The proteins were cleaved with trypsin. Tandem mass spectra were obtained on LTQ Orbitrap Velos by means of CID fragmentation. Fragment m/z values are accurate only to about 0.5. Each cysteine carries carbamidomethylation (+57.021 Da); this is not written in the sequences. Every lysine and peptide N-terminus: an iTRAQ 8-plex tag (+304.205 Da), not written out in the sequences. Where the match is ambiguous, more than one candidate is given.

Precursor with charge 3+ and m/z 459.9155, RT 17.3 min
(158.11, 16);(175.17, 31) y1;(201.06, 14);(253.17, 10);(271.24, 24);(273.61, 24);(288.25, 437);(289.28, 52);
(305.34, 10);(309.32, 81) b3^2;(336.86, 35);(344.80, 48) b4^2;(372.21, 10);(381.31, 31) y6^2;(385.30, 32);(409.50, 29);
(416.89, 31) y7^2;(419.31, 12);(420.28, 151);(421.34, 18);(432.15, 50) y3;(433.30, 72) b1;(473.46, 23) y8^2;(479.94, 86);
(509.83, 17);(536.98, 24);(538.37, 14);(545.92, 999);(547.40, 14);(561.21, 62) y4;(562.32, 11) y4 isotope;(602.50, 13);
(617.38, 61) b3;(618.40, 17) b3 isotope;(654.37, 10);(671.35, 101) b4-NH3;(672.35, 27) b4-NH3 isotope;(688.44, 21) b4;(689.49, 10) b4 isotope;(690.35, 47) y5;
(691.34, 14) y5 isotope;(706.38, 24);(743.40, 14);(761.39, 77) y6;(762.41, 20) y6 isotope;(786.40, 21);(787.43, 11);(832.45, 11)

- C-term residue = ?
  R, arginine.

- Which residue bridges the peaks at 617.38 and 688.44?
  With a residue mass of 71.04, alanine (A) matches the gap of 71.06.

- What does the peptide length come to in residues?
  The peptide is 9 residues long.

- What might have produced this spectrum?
  QLAAEEEQR
P(correct): 0.99

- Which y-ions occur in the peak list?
  y1, y3, y4, y5, y6, y7 and y8.

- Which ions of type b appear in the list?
  b1, b3 and b4.

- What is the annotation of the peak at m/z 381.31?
  The peak at m/z 381.31 is the ion y6^2, which here means the last 6 residues (AEEEQR), charge 2+.